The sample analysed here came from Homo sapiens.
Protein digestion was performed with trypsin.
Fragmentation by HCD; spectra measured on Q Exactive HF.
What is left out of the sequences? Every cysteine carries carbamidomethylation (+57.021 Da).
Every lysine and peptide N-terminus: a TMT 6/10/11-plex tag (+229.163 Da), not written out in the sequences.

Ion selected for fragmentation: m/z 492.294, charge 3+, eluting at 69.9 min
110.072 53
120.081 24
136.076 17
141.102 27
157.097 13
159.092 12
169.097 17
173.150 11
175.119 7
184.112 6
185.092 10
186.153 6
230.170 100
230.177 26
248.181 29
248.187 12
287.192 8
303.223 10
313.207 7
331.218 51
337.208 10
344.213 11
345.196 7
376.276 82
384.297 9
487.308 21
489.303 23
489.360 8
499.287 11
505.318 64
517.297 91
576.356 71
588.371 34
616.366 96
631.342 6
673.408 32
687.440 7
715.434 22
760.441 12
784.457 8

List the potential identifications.
TWVVSPAEK
Match probability: 99%

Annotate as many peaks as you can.
230.170 (cleaved tag), 616.366 (b(3)), 517.297 (b(2)), 376.276 (y(1)), 576.356 (y(3)), 505.318 (y(2)), 331.218 (b(1)), 588.371 (a(3)), 673.408 (y(4)), 141.102 (internal-PA-CO), 489.303 (a(2)), 715.434 (b(4)), 487.308 (y(2)-H2O), 169.097 (internal-PA), 157.097 (internal-SP-CO), 760.441 (y(5)), 159.092 (imm(W)), 499.287 (b(2)-H2O), 337.208 (y(4)(2+)), 303.223 (a(1)), 185.092 (internal-SP), 784.457 (b(5)-H2O), 687.440 (a(4))

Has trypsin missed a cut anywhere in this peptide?
Zero.